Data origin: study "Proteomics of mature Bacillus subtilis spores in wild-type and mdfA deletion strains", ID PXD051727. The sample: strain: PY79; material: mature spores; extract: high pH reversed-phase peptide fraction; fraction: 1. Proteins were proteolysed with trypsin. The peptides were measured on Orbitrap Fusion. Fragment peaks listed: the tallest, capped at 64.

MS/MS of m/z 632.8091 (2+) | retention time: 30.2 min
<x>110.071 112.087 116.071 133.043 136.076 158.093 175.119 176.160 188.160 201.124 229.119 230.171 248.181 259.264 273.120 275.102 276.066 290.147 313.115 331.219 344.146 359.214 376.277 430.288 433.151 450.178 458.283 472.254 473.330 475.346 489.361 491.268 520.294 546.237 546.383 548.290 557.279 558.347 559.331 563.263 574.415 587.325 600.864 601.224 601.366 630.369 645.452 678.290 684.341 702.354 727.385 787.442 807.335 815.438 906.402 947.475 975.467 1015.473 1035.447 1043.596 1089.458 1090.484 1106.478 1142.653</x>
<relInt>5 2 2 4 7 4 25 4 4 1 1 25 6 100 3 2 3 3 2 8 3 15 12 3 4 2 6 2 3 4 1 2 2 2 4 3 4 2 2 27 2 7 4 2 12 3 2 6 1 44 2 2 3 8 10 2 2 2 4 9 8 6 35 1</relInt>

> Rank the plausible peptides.
[TMT6plex]-EVEDLC[Carbamidomethyl]DR [0.90]

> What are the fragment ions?
112.087 [imm R-NH3], 133.043 [imm C(cam)], 158.093 [y1-NH3], 175.119 [y1], 230.171 [tag ion], 273.120 [y2-NH3], 290.147 [y2], 331.219 [a1], 344.146 [int VED], 359.214 [b1], 430.288 [a2], 433.151 [y3-NH3], 450.178 [y3], 458.283 [b2], 546.237 [y4-NH3], 559.331 [a3], 563.263 [y4], 587.325 [b3], 678.290 [y5], 684.341 [b4-H2O], 702.354 [b4], 787.442 [a5], 807.335 [y6], 815.438 [b5], 906.402 [y7], 947.475 [a6], 975.467 [b6]

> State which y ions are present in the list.
y1, y2, y3, y4, y5, y6 and y7.